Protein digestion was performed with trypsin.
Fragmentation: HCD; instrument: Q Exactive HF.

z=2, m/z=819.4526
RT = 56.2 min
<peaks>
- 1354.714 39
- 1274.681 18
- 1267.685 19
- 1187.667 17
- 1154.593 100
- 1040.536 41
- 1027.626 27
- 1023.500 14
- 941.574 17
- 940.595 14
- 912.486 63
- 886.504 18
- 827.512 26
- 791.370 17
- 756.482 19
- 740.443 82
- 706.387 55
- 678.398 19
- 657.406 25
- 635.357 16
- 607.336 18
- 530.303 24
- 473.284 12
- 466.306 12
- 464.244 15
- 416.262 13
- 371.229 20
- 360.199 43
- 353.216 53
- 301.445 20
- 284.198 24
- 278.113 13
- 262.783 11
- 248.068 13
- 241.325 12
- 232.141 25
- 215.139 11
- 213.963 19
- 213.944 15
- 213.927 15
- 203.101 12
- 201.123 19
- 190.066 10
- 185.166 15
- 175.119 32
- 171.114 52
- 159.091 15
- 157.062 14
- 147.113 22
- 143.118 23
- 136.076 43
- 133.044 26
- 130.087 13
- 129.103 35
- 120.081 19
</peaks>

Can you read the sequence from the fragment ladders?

The precursor has m/z 819.4526 and charge 2+, which gives a neutral mass of 1636.891 Da.

Take water plus a proton (19.018) as the start and read the y series from the C-terminus:
y1 175.119: +156.101 = R
y2 232.141: +57.022 = G
y3 360.199: +128.058 = Q
y4 473.284: +113.085 = L/I
y5 530.303: +57.019 = G
y7 740.443: +210.140 = a gap that could be L/I + P
y8 912.486: +172.043 = D(+57.02)
y10 1154.593: +242.107 = a gap that could be E + L/I, or N + Q
y11 1267.685: +113.092 = L/I
y12 1354.714: +87.029 = S
Last y ion to whole peptide (MH+): 283.18 = a stretch of undetermined residues

b series, N-terminal end first, starting from the mass of a proton (1.007):
b2 171.114: +170.107 = a gap that could be A + V, or G + L/I
b3 284.198: +113.084 = L/I
b4 371.229: +87.031 = S

Combined: [170.107]LSL[242.107]D(cam)[210.140]GLQGR. These steps give only the mass of each gap. Leu and Ile weigh the same, so both are written L.

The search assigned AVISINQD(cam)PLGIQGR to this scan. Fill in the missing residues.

Gap 170.107 -> AV (170.106)
Gap 242.107 -> NQ (242.102)
Gap 210.140 -> PL (210.137)
Its calculated mass is 1636.890 Da, and the precursor gives 1636.891.

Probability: 90%
Peak labels: 143.118 (a2) | 171.114 (b2) | 175.119 (y1) | 201.123 (internal IS) | 232.141 (y2) | 284.198 (b3) | 353.216 (b4-H2O) | 360.199 (y3) | 371.229 (b4) | 466.306 (b5-H2O) | 473.284 (y4) | 530.303 (y5) | 740.443 (y7) | 912.486 (y8) | 1154.593 (y10) | 1267.685 (y11) | 1354.714 (y12)